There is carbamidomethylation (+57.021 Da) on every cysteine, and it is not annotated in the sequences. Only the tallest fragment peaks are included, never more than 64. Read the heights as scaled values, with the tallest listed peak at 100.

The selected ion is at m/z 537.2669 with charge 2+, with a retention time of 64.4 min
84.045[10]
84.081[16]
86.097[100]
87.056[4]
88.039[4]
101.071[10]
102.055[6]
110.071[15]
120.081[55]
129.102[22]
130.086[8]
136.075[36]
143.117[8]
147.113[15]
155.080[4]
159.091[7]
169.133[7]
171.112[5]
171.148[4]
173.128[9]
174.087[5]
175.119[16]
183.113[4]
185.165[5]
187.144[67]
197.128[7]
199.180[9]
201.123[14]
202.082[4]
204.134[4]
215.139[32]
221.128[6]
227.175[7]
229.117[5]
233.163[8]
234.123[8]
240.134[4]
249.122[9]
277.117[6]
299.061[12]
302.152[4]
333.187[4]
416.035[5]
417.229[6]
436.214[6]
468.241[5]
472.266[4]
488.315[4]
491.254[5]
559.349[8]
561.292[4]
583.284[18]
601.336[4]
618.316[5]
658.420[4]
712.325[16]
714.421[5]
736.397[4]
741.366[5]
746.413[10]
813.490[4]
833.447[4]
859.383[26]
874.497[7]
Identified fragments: 175.119 = y1, 436.214 = y4, 583.284 = y5, 712.325 = y6, 859.383 = y7, 215.139 = b2, 491.254 = b4, 197.128 = b2-H2O, 187.144 = a2, 249.122 = int. FE-CO, 277.117 = int. FE, 84.045 = immonium E-H2O, 86.097 = immonium L/I, 102.055 = immonium E, 120.081 = immonium F
ID: TLFEFSSSR [0.99]
Precursor mass error: +0.3 ppm | Matched intensity: 51% | Cleavages seen: 5 of 8 | Measured neutral mass: 1072.519 Da | Residues the ladder does not order: T1-L2

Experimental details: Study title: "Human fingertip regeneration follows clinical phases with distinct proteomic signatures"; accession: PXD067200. This one is from Homo sapiens. Conditions of this sample: material: wound fluid; clinical group: fingertip amputation wound; treatment: silicone finger cap. Proteins were digested with trypsin. Measurements were performed with Q Exactive HF as the instrument.